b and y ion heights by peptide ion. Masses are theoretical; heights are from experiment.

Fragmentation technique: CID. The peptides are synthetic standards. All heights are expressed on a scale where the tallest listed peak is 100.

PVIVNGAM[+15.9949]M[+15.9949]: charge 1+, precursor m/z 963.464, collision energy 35
310.213	10	b3
313.089	26	y2
384.126	8	y3
409.281	13	b4
441.147	19	y4
523.324	44	b5
555.190	100	y5
580.345	11	b6
651.382	47	b7
654.259	81	y6
767.343	43	y7
798.418	68	b8
866.411	1	y8

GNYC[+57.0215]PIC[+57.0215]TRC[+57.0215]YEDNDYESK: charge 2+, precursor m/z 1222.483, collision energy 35
363.187	2	y3
495.166	3	b4
526.251	38	y4
592.218	1	b5
641.278	7	y5
705.302	5	b6
739.796	2	y11++
755.321	61	y6
865.333	3	b7
870.348	31	y7
902.348	2	b14++
926.877	1	y14++
959.861	3	b15++
966.381	14	b8
975.404	58	y15++
999.390	10	y8
1041.393	4	b16++
1055.419	32	y16++
1105.914	10	b17++
1122.482	16	b9
1136.951	30	y17++
1149.430	10	b18++
1162.453	7	y9
1193.972	3	y18++
1282.513	8	b10
1322.484	10	y10
1445.576	17	b11
1478.585	11	y11
1574.619	40	b12
1579.633	13	y12
1689.645	100	b13
1739.664	20	y13
1803.688	14	b14
1852.748	3	y14
1918.715	63	b15
1949.800	20	y15

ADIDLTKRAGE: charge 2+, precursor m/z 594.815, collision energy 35
187.071	3	b2
205.082	6	y2
276.119	4	y3
300.155	3	b3
331.185	1	y6++
379.208	1	b7++
387.727	14	y7++
415.182	8	b4
432.220	22	y4
445.241	9	y8++
457.259	8	b8++
492.777	20	b9++
501.783	100	y9++
521.288	17	b10++
528.266	16	b5
559.296	13	y10++
560.315	16	y5
629.314	2	b6
661.363	25	y6
757.409	4	b7
774.447	19	y7
889.474	13	y8
913.510	5	b8
984.547	3	b9
1002.558	2	y9
1041.569	4	b10

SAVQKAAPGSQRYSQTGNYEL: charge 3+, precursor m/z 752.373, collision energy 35
261.145	3	y2
293.171	3	b6++
424.208	4	y3
513.272	1	b11++
514.298	2	b5
538.251	2	y4
585.336	2	b6
591.323	18	b12++
595.272	4	y5
615.791	2	y10++
656.373	17	b7
672.855	20	b13++
679.820	5	y11++
696.320	17	y6
716.371	16	b14++
723.336	3	y12++
780.400	58	b15++
800.374	10	y14++
824.378	3	y7
830.924	34	b16++
835.892	2	y15++
859.434	12	b17++
871.411	2	y16++
897.479	1	b10
911.411	3	y8
916.456	56	b18++
935.458	2	y17++
997.988	100	b19++
999.487	27	y18++
1049.022	5	y19++
1062.509	47	b20++
1074.474	3	y9